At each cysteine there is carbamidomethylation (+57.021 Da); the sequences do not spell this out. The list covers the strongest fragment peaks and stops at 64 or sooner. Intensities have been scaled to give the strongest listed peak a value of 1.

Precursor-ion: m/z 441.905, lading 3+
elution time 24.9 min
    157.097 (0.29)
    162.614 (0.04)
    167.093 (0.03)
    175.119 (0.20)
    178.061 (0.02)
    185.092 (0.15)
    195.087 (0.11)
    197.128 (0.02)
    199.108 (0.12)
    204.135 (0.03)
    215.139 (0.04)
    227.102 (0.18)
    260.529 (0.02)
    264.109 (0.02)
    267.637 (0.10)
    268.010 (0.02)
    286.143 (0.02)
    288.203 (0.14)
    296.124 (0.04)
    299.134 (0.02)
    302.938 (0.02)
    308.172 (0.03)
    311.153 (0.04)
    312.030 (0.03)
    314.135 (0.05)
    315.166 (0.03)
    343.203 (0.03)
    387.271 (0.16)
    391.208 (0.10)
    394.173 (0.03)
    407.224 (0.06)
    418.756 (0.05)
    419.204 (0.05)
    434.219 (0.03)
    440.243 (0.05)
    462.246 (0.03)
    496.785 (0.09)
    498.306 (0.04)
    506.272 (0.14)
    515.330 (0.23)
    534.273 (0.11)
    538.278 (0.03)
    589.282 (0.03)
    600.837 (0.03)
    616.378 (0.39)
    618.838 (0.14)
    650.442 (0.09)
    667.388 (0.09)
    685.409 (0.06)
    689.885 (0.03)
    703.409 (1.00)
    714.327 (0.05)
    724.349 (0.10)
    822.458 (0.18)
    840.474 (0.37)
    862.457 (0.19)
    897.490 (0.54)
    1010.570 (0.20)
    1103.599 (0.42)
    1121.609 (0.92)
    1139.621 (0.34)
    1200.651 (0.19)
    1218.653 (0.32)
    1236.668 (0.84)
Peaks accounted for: y_1 +R at 175.119, y_2 +L at 288.203, y_3 +V at 387.271, y_4 +Q at 515.330, y_5 +T at 616.378, y_6 +S at 703.409, y_7 +H at 840.474, y_8 +G at 897.490, y_9 +L at 1010.570, y_10 +E at 1139.621, y_11 +P at 1236.668, y_11(2+) at 618.838, b_2 +SP at 185.092, b_3 +E at 314.135, b_6(2+) +LGH at 311.153, y_4-NH3 at 498.306, y_6-H2O(2+) at 343.203, y_7-H2O at 822.458, y_8-H2O(2+) at 440.243, y_9-H2O(2+) at 496.785, y_10-H2O at 1121.609, y_11-H2O at 1218.653, b_3-H2O at 296.124, a_2 at 157.097, a_3 at 286.143, GH-CO internal at 167.093, GH internal at 195.087, PE-CO internal at 199.108, PE internal at 227.102, LGH internal at 308.172
Likeliest peptide: SPELGHSTQVLR [almost certain]
Mods: none
Calculated monoisotopic mass: 1322.6943 Da
Intensity explained: 76%
Cleavages seen: 11 of 11
From protein: Phosphofurin acidic cluster sorting protein 1-like isoform X1 (LOC113096680, A0A6P6P9I1)
Measured neutral mass: 1322.693 Da

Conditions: The biological source of the sample is Carassius carassius. The sample: material: brain; extract: phosphopeptides (TiO2 enrichment). Protease used: trypsin. Data were collected on Q Exactive.